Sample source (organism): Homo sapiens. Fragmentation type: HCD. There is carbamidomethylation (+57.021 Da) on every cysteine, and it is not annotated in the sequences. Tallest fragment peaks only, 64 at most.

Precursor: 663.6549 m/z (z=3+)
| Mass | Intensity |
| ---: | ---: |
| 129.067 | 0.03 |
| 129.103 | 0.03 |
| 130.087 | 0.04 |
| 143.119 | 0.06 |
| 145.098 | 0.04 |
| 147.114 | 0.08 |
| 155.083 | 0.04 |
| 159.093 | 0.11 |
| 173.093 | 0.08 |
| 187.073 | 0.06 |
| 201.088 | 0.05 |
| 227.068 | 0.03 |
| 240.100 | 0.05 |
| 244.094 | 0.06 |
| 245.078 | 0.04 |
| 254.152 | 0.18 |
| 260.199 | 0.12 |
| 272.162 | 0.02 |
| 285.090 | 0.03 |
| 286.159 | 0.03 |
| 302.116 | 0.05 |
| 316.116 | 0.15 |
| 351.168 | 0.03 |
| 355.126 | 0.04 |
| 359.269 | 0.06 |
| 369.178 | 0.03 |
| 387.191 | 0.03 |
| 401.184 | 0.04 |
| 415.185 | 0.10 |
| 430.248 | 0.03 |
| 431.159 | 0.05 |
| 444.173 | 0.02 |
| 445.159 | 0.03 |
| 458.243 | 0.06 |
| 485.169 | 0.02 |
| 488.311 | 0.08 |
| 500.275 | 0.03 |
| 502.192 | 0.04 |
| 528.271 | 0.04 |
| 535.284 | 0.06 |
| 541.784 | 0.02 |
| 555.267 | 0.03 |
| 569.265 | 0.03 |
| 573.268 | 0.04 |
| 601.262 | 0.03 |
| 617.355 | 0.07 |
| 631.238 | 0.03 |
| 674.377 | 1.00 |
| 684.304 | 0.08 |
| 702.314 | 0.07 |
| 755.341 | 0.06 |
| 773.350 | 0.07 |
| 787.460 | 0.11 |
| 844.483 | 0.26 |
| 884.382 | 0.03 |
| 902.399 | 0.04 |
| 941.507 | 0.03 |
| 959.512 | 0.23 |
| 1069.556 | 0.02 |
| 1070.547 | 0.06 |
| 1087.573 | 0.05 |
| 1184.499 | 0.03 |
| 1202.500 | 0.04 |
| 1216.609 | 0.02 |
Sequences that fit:
1. ATVWDEAEQDGIGEEVLK (99%)
Modified residues: none
Theoretical neutral mass: 1987.9375 Da
Matched intensity: 88%
Cleavages seen: 16 of 17
Source protein: 26S proteasome regulatory subunit 6A (PSMC3, P17980)
Annotated peaks: y1-H2O = 129.103, y1-NH3 = 130.087, a2 = 145.098, y1 = 147.114, b2-H2O = 155.083, imm(W) = 159.093, b2 = 173.093, GE internal = 187.073, EA internal = 201.088, DE-H2O internal = 227.068, QD internal = 244.094, DE internal = 245.078, b3-H2O = 254.152, y2 = 260.199, b3 = 272.162, VW internal = 286.159, WD internal = 302.116, DEA internal = 316.116, y3 = 359.269, VWD internal = 401.184, GEEV internal = 415.185, a4 = 430.248, WDE internal = 431.159, AEQD internal = 444.173, DEAE internal = 445.159, b4 = 458.243, y4 = 488.311, y10-H2O^2 = 535.284, b5 = 573.268, y5 = 617.355, y6 = 674.377, b6-H2O = 684.304, b6 = 702.314, b7-H2O = 755.341, b7 = 773.350, y7 = 787.460, y8 = 844.483, b8-H2O = 884.382, b8 = 902.399, y9-H2O = 941.507, y9 = 959.512, y10-H2O = 1069.556, y10-NH3 = 1070.547, y10 = 1087.573, b11-H2O = 1184.499, b11 = 1202.500, y11 = 1216.609